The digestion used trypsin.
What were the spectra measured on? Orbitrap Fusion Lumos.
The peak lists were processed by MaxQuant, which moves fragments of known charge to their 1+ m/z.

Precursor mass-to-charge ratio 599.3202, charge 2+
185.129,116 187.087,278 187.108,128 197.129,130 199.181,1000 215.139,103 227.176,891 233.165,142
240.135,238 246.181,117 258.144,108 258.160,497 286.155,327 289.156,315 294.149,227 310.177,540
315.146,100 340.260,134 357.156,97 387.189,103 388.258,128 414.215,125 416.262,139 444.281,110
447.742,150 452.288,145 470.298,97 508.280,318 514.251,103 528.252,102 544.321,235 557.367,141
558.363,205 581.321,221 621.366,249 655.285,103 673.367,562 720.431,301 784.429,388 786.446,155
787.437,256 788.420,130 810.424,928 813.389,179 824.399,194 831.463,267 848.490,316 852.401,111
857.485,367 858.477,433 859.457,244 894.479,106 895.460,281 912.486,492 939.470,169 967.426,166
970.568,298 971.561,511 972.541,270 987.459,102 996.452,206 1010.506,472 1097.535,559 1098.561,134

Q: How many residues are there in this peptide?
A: Residues: 9.

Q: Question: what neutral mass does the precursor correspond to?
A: In daltons, 1196.626, from (m/z − 1.00728) × 2.

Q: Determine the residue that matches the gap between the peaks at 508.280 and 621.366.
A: The difference is 113.086, which corresponds to leucine or isoleucine (L/I), residue mass 113.084.

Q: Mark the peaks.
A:
mz,ion
294.149,y(2)
508.280,y(4)
621.366,y(5)
784.429,y(6)
912.486,y(7)
1098.561,y(8)
286.155,b(2)
414.215,b(3)
444.281,y(4)-64
557.367,y(5)-64
720.431,y(6)-64
848.490,y(7)-64
894.479,y(7)-18
895.460,y(7)-17
447.742,y(7)-18^2+
258.160,a(2)

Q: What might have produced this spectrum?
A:
1. VWQYITLM(ox)K, almost certain, 99%

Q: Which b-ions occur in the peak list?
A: b2 and b3.

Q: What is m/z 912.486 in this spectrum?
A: The identity of the m/z 912.486 peak is y(7): the last 7 residues (QYITLMK), charge 1+.